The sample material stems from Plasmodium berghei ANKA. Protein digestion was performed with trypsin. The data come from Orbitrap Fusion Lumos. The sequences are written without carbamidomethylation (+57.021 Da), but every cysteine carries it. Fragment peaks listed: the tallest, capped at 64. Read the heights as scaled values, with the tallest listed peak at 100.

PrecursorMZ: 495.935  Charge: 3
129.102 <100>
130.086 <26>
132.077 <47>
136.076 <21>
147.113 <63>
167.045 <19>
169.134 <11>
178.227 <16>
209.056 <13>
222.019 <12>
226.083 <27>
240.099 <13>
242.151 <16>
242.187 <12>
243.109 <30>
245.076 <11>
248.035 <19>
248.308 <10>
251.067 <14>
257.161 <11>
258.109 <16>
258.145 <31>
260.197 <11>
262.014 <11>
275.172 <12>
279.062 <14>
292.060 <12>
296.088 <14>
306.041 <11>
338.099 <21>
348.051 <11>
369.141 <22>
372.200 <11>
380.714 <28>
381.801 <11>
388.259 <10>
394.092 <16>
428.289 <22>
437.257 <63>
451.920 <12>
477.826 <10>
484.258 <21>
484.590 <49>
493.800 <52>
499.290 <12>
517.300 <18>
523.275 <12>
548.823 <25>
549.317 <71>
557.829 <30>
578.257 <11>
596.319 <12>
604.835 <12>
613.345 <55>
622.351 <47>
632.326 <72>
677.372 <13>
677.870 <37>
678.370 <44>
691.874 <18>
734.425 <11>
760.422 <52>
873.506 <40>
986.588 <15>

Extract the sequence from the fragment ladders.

The precursor at m/z 495.935, charge 3+, has a neutral mass of 1484.783 Da.

We read the y series from the C-terminus, starting from water plus a proton (19.018):
y1 147.113: +128.095 = K
y2 275.172: +128.059 = Q
y3 388.259: +113.087 = L/I
y4 517.300: +129.041 = E
y5 632.326: +115.026 = D
y6 760.422: +128.096 = K
y7 873.506: +113.084 = L/I
y8 986.588: +113.082 = L/I
Delta mass, final y ion to intact peptide (MH+): 499.20 = a stretch of undetermined residues

The steps fix {499.20}LLKDELQK, where a mass stands for residues that they leave open. Leu and Ile weigh the same, so both are written L.

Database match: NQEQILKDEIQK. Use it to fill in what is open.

499.20 Da is NQEQ, whose residues add up to 499.203.
Total: 1484.783 Da calculated, 1484.783 Da from the precursor.

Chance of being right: 99%
Annotation:
- 147.11: y1 +K
- 275.17: y2 +Q
- 388.26: y3 +I
- 517.30: y4 +E
- 632.33: y5 +D
- 760.42: y6 +K
- 380.71: y6 2+
- 873.51: y7 +L
- 437.26: y7 2+
- 986.59: y8 +I
- 493.80: y8 2+
- 557.83: y9 2+ +Q
- 622.35: y10 2+ +E
- 243.11: b2 +NQ
- 129.10: y1-H2O
- 130.09: y1-NH3
- 257.16: y2-H2O
- 258.15: y2-NH3
- 499.29: y4-H2O
- 372.20: y6-NH3 2+
- 548.82: y9-H2O 2+
- 549.32: y9-NH3 2+
- 613.35: y10-H2O 2+
- 677.37: y11-H2O 2+
- 677.87: y11-NH3 2+
- 226.08: b2-NH3
- 240.10: int QE-H2O
- 242.15: int QI
- 242.19: int LK
- 245.08: int DE
- 258.11: int QE
- 678.37: y11-NH3 2+ isotope